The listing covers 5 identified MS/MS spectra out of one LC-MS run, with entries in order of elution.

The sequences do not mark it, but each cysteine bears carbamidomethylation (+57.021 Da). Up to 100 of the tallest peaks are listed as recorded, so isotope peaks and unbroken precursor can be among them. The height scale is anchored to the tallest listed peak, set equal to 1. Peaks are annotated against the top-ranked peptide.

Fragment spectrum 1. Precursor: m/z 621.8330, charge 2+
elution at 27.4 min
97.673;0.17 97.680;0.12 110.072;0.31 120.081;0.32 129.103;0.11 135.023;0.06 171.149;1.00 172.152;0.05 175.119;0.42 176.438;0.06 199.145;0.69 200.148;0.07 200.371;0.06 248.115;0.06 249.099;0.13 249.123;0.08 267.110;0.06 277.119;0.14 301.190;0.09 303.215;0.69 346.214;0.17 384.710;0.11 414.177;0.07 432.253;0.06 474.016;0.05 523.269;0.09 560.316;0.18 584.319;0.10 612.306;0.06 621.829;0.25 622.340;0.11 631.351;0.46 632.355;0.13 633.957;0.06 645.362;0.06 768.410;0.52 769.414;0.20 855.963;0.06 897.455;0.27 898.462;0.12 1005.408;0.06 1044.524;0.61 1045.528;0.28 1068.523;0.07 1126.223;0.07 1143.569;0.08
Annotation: {"175.119": "y1 +R", "303.215": "y2 +K", "432.253": "y3 +E", "560.316": "y4 +Q", "631.351": "y5 +A", "768.410": "y6 +H", "384.710": "y6^2+", "897.455": "y7 +E", "1044.524": "y8 +F", "199.145": "b2 +VV", "346.214": "b3 +F", "612.306": "b5 +EH", "171.149": "a2", "584.319": "a5", "249.099": "EH-H2O internal", "249.123": "FE-CO internal", "267.110": "EH internal", "277.119": "FE internal", "414.177": "FEH internal", "110.072": "imm H", "120.081": "imm F", "172.152": "a2 13C", "200.148": "b2 13C", "632.355": "y5 13C", "769.414": "y6 13C", "898.462": "y7 13C", "1045.528": "y8 13C"}
Hits: {"VVFEHAQEKR": "very strong, 99%"}
Elemental formula: C55H87N17O16 | Monoisotopic mass: 1241.6517 Da | Backbone bonds with an ion: 8 of 9 | Taxon: Leishmania tarentolae

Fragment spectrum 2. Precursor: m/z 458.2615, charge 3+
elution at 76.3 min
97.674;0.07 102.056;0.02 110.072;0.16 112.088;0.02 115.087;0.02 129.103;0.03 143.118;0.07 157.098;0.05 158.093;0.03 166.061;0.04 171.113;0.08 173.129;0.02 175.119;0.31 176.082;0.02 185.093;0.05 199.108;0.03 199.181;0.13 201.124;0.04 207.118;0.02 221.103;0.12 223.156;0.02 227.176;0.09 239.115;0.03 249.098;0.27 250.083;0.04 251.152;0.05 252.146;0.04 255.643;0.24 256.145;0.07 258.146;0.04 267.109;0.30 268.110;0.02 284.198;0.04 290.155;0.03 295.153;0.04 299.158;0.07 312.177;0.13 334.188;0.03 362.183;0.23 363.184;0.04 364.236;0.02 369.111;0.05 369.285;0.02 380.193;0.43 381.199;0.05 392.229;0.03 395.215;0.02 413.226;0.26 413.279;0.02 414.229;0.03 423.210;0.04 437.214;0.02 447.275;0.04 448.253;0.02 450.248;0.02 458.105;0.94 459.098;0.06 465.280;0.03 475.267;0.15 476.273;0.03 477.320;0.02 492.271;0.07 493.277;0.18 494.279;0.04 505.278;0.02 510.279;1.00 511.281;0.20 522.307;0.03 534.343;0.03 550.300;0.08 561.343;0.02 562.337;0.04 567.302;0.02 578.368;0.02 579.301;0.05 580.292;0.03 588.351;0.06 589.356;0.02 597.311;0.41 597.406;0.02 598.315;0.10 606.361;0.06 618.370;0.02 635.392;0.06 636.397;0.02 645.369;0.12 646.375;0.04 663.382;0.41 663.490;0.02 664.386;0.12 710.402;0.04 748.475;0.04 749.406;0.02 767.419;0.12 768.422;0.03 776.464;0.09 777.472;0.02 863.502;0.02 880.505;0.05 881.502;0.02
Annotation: {"175.119": "y1 +R", "312.177": "y2 +H", "413.226": "y3 +T", "207.118": "y3^2+", "510.279": "y4 +P", "255.643": "y4^2+", "597.311": "y5 +S", "299.158": "y5^2+", "710.402": "y6 +L", "767.419": "y7 +G", "880.505": "y8 +L", "267.109": "b2 +EH", "380.193": "b3 +L", "493.277": "b4 +L", "606.361": "b5 +L", "663.382": "b6 +G", "776.464": "b7 +L", "863.502": "b8 +S", "158.093": "y1-NH3", "295.153": "y2-NH3", "395.215": "y3-H2O", "492.271": "y4-H2O", "579.301": "y5-H2O", "290.155": "y5-H2O^2+", "749.406": "y7-H2O", "249.098": "b2-H2O", "362.183": "b3-H2O", "475.267": "b4-H2O", "588.351": "b5-H2O", "645.369": "b6-H2O", "102.056": "a1", "239.115": "a2", "465.280": "a4", "578.368": "a5", "635.392": "a6", "748.475": "a7", "143.118": "LG-CO internal", "157.098": "SP-CO internal", "171.113": "LG internal", "173.129": "LS-CO internal", "185.093": "SP internal", "199.108": "PT internal", "199.181": "LL-CO internal", "201.124": "LS internal", "223.156": "HL-CO internal", "227.176": "LL internal", "251.152": "HL internal", "258.146": "GLS internal", "284.198": "LLG internal", "364.236": "HLL internal", "477.320": "HLLL internal", "110.072": "imm H", "112.088": "imm R-NH3", "256.145": "y4^2+ 13C", "268.110": "b2 13C", "363.184": "b3-H2O 13C", "381.199": "b3 13C", "414.229": "y3 13C", "476.273": "b4-H2O 13C", "494.279": "b4 13C", "511.281": "y4 13C", "589.356": "b5-H2O 13C", "598.315": "y5 13C", "636.397": "a6 13C", "646.375": "b6-H2O 13C", "664.386": "b6 13C", "768.422": "y7 13C", "777.472": "b7 13C", "881.502": "y8 13C"}
Hits: {"EHLLLGLSPTHR": "very strong, 99%"}
Elemental formula: C61H101N19O17 | Monoisotopic mass: 1371.7623 Da | Backbone bonds with an ion: 10 of 11 | Taxon: Leishmania tarentolae

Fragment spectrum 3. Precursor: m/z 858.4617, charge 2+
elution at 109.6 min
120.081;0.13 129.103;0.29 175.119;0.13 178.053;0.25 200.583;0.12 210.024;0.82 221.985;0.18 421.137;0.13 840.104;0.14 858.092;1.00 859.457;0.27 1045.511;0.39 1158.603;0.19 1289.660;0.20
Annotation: {"175.119": "y1 +R", "1045.511": "y9", "1158.603": "y10 +L", "1289.660": "y11 +M"}
Hits: {"KLANMLADLNVETQR": "strong, 90%"}
Elemental formula: C72H126N22O24S | Monoisotopic mass: 1714.9036 Da | Backbone bonds with an ion: 4 of 14 | Taxon: Leishmania tarentolae

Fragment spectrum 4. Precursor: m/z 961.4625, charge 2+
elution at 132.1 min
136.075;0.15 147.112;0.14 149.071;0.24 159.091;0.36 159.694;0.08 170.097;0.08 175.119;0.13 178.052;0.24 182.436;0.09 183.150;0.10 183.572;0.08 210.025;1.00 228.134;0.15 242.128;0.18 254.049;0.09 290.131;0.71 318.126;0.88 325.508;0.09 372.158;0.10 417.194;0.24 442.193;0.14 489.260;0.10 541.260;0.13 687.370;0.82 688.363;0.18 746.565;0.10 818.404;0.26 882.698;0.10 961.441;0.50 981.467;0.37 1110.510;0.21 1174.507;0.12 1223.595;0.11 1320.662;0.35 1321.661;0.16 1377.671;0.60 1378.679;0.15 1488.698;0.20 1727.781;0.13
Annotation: {"147.112": "y1 +K", "489.260": "y4 +NEV", "687.370": "y6 +PT", "818.404": "y7 +M", "981.467": "y8 +Y", "1110.510": "y9 +E", "1223.595": "y10 +L", "1377.671": "y12 +GP", "318.126": "b2 +WM", "417.194": "b3 +V", "1488.698": "y13-NH3", "290.131": "a2", "228.134": "VQ internal", "442.193": "PTNE internal", "541.260": "PTNEV internal", "136.075": "imm Y", "159.091": "imm W", "1378.679": "y12 13C"}
Hits: {"WMVQGPLEYMPTNEVK": "very strong, 99%"}
Elemental formula: C87H132N20O25S2 | Monoisotopic mass: 1920.9114 Da | Backbone bonds with an ion: 10 of 15 | Taxon: Leishmania tarentolae

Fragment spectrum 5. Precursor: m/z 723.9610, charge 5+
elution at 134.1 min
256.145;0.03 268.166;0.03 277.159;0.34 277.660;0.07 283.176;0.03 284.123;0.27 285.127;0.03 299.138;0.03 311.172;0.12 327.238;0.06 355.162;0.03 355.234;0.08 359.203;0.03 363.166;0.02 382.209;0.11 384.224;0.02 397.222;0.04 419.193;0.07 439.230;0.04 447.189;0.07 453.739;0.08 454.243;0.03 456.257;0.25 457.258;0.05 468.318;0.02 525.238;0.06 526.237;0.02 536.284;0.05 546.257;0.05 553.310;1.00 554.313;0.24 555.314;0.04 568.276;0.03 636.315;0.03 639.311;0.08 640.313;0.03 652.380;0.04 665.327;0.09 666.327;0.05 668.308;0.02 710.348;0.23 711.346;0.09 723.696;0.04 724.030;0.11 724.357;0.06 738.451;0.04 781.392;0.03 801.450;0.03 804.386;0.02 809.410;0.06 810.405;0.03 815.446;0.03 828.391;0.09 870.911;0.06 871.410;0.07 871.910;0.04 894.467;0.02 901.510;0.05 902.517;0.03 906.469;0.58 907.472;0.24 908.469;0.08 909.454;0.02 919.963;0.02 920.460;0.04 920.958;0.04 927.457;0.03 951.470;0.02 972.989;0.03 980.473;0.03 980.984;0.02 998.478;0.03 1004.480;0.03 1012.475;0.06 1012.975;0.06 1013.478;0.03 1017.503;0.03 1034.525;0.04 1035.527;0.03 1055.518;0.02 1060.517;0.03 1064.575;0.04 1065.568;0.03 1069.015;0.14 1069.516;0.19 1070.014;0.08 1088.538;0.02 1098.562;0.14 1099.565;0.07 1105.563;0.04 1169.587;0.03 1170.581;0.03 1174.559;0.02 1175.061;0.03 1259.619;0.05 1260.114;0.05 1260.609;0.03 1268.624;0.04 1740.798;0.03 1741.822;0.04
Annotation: {"359.203": "y3 +SPR", "456.257": "y4 +P", "553.310": "y5 +P", "277.159": "y5^2+", "652.380": "y6 +V", "815.446": "y7 +Y", "1098.562": "y10 +PAD", "1169.587": "y11 +A", "525.238": "b6", "1740.798": "b14", "870.911": "b14^2+", "1012.475": "b16^2+ +PW", "1069.015": "b17^2+ +L", "1174.559": "b19^2+ +PN", "1259.619": "b21^2+ +VA", "439.230": "y4-NH3", "536.284": "y5-NH3", "299.138": "b4-H2O", "1060.517": "b17-NH3^2+", "268.166": "VAP internal", "284.123": "PAD internal", "311.172": "PNV internal", "355.162": "APAD internal", "382.209": "PNVA internal", "397.222": "PWL internal", "447.189": "PADY internal", "546.257": "PADYV internal", "277.660": "y5^2+ 13C", "285.127": "PAD internal 13C", "457.258": "y4 13C", "526.237": "b6 13C", "554.313": "y5 13C", "555.314": "y5 13C2", "871.410": "b14^2+ 13C", "871.910": "b14^2+ 13C2", "1012.975": "b16^2+ 13C", "1013.478": "b16^2+ 13C2", "1069.516": "b17^2+ 13C", "1070.014": "b17^2+ 13C2", "1099.565": "y10 13C", "1170.581": "y11 13C", "1175.061": "b19^2+ 13C", "1260.114": "b21^2+ 13C", "1260.609": "b21^2+ 13C2"}
Hits: {"GTSAHAWKWWHTQYPWLPNVAPADYVPPSPR": "very strong, 99%"}
Elemental formula: C173H235N45O42 | Monoisotopic mass: 3614.7636 Da | Backbone bonds with an ion: 12 of 30 | Taxon: Leishmania tarentolae

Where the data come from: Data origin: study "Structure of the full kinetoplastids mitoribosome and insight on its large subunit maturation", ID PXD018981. The study covers Leishmania tarentolae and Trypanosoma cruzi cruzi. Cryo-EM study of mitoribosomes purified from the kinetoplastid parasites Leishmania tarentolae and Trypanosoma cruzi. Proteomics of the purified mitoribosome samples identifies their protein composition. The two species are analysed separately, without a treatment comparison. The sample was digested using trypsin. MS/MS on Q Exactive, fragmentation by HCD.